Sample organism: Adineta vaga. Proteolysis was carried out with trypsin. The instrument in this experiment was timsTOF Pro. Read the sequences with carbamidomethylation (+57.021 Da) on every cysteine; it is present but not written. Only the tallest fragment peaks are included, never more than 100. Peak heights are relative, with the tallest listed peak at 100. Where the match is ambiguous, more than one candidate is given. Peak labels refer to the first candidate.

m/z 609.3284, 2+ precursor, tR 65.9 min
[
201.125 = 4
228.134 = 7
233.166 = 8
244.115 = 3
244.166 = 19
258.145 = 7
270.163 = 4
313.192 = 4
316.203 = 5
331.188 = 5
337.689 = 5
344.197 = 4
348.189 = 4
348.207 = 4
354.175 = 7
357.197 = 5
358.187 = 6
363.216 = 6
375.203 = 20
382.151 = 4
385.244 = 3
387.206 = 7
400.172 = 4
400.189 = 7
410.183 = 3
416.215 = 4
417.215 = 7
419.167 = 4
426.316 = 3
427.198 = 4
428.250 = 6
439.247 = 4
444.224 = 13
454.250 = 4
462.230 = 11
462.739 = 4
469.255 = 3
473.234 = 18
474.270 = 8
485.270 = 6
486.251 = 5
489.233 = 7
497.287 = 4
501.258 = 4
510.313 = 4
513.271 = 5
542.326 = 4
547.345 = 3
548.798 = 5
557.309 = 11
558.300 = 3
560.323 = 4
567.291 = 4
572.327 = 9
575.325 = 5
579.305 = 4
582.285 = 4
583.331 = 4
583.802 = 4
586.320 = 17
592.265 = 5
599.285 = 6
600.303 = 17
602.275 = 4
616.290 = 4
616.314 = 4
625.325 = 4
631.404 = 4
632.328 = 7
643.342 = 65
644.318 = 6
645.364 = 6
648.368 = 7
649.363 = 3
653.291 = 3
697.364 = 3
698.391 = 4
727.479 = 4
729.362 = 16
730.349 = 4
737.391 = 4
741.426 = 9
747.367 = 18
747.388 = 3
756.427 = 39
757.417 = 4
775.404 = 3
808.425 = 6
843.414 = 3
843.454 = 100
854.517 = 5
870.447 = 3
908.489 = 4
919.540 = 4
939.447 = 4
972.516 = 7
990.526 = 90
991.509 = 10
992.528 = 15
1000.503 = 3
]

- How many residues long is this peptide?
  The peptide has 12 residues.

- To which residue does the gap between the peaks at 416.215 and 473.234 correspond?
  Delta = 57.019; match: glycine (G) (residue mass 57.021).

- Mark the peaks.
  - y2, 244.17
- y4, 416.22
- y5, 473.23
- y6, 586.32
- y7, 643.34
- y8, 756.43
- y9, 843.45
- y10, 990.53
- b2, 228.13
- b3, 375.20
- b4, 462.23
- b5, 575.33
- y7-H2O, 625.33
- y10-H2O, 972.52
- b3-H2O, 357.20
- b4-H2O, 444.22
- b5-H2O, 557.31
- b5-NH3, 558.30
- internal SL, 201.13
- internal SLG, 258.15

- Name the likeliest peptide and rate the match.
  NIFSLGLGGDPK
Conf.: 99%
Could also be: none

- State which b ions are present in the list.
  b2, b3, b4 and b5.